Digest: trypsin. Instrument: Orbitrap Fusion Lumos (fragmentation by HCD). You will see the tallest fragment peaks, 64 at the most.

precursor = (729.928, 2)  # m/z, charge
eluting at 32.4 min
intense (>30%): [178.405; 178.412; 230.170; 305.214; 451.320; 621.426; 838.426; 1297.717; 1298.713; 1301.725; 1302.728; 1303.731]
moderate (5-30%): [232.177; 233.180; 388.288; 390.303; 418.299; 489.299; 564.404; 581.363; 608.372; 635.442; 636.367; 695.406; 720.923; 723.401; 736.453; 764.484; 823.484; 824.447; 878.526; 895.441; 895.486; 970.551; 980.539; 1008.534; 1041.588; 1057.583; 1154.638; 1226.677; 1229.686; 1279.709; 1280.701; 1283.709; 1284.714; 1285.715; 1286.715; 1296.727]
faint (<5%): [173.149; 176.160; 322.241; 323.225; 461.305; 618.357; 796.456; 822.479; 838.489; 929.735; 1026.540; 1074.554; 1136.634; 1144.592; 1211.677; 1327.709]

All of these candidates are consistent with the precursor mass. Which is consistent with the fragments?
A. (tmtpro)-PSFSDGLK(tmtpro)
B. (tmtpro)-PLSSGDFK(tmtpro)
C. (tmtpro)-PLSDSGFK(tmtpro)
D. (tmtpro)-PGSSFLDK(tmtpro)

The answer is A, (tmtpro)-PSFSDGLK(tmtpro). b and y ion matches: 13 for A, 3 for B, 3 for C and 3 for D.

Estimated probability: 99%
Peak labels: y1 451.32, b5 838.43, y3 621.43, cleaved tag 305.21, y5 823.48, b7 1008.53, b2 489.30, b3 636.37, y2 564.40, y4 736.45, p-H2O(2+) 720.92, b4 723.40, y7 1057.58, y6 970.55, a3 608.37, a7 980.54, a4 695.41, b6 895.44, b3-H2O 618.36, a2 461.31